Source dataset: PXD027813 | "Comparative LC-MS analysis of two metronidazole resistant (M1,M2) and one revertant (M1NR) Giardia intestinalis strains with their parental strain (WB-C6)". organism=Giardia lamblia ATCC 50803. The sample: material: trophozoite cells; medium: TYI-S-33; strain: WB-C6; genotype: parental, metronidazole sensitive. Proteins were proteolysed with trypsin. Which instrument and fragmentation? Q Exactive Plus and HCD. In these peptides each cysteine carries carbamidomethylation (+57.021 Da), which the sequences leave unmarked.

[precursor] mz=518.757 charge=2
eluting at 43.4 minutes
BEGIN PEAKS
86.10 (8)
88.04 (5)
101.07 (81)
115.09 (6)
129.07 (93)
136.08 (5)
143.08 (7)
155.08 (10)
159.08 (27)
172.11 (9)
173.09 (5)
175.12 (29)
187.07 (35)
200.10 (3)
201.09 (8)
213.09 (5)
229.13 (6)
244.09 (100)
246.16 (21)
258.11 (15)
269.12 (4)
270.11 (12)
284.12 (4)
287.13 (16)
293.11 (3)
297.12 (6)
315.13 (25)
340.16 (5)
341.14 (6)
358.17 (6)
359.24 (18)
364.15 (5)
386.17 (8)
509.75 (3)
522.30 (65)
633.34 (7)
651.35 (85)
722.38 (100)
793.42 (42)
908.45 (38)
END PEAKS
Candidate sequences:
- GADAAEYLAR, firm
Formula: C44H69N13O16 | Matched intensity: 94% | Order taken from the database: G1-A2
Fragment annotation: 86.10 [immonium L/I] | 88.04 [immonium D] | 101.07 [a2] | 115.09 [internal AA-CO] | 129.07 [b2] | 136.08 [immonium Y] | 143.08 [internal AA] | 159.08 [internal AD-CO] | 173.09 [internal AE-CO] | 175.12 [y1] | 187.07 [internal AD] | 201.09 [internal AE] | 229.13 [y2-NH3] | 244.09 [b3] | 246.16 [y2] | 258.11 [internal ADA] | 287.13 [a4] | 293.11 [internal EY] | 297.12 [b4-H2O] | 315.13 [b4] | 358.17 [a5] | 359.24 [y3] | 364.15 [internal AEY] | 386.17 [b5] | 509.75 [precursor-H2O++] | 522.30 [y4] | 633.34 [y5-H2O] | 651.35 [y5] | 722.38 [y6] | 793.42 [y7] | 908.45 [y8]